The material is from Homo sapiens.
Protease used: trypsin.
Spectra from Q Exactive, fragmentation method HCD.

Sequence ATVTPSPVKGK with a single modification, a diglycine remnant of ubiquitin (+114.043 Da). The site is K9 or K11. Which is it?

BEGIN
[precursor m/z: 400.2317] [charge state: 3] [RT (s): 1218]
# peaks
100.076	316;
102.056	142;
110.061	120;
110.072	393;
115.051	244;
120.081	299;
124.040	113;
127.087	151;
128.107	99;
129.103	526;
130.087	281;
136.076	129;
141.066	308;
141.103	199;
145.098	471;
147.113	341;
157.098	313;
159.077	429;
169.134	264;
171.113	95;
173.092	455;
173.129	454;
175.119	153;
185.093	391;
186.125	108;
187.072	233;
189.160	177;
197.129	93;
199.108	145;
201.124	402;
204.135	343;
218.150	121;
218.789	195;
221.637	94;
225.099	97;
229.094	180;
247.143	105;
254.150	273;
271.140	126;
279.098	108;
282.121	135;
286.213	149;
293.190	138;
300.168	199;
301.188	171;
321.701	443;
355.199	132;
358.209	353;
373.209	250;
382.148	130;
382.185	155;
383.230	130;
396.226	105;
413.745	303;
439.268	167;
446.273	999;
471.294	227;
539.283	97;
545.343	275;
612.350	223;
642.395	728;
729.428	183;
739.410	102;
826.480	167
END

y(1) at 147.113 and y(2) at 204.135: consistent with K9, not with K11. K9 is the site: ATVTPSPVK[GG]GK.

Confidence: 0.99
Fragment assignments:
| m/z | ion |
|---|---|
| 147.113 | y(1) |
| 204.135 | y(2) |
| 446.273 | y(3) |
| 545.343 | y(4) |
| 642.395 | y(5) |
| 321.701 | y(5)^2 |
| 729.428 | y(6) |
| 826.480 | y(7) |
| 413.745 | y(7)^2 |
| 173.092 | b(2) |
| 373.209 | b(4) |
| 129.103 | y(1)-H2O |
| 130.087 | y(1)-NH3 |
| 186.125 | y(2)-H2O |
| 254.150 | b(3)-H2O |
| 355.199 | b(4)-H2O |
| 539.283 | b(6)-H2O |
| 145.098 | a(2) |
| 439.268 | internal PVK[GG] |